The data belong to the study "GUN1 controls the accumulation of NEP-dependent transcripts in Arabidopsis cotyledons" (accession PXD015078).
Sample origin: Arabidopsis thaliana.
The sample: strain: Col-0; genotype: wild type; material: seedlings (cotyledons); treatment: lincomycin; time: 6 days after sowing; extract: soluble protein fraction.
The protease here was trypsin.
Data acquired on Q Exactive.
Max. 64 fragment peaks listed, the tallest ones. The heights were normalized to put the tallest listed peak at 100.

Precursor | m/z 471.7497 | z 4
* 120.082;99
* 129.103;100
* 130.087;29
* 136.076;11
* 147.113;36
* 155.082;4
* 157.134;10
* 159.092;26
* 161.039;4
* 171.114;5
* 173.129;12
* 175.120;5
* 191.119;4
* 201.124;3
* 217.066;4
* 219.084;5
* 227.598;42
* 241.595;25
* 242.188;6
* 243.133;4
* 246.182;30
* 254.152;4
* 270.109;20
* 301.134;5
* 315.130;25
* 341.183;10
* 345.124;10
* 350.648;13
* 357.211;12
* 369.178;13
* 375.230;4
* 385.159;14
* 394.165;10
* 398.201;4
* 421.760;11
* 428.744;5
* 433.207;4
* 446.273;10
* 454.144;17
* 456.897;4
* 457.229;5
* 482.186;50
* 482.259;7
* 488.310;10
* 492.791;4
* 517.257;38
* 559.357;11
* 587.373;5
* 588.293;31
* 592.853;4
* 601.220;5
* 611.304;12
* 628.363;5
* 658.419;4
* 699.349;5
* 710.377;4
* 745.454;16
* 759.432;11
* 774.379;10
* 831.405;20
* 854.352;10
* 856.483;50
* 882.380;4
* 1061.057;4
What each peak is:
imm(F)	120.08
y1-H2O+	129.10
y1-NH3+	130.09
y1+	147.11
int(PG)	155.08
int(SL-CO)	173.13
int(SL)	201.12
b2+	217.07
b4++	241.60
int(LK)	242.19
int(LE)	243.13
y2+	246.18
int(PGD)	270.11
b5++	315.13
b3+	345.12
b6++	350.65
y3-H2O+	357.21
int(PGDV)	369.18
y3+	375.23
b7-H2O++	385.16
b7++	394.17
y8++	428.74
b12+++	433.21
int(DVLE)	457.23
b4+	482.19
y4+	488.31
y9++	492.79
y5+	587.37
y11++	592.85
int(PGDVLE)	611.30
y12++	628.36
y7+	759.43
y8+	856.48
Match: M(ox)S(-h2o)QHFASLKPGDVLEVK
P(correct): 0.85
Modifications: oxidation on M1 and dehydration on S2; Calculated mass: 1882.9611 Da; Backbone bonds with an ion: 14 of 16; From protein: NADH-cytochrome b5 reductase-like protein (CBR2, P83291); Protein positions: 159-175; Taxon: Arabidopsis thaliana; Neutral mass: 1882.970 Da; Order not fixed by the main ion series: M1-S2, G11-D12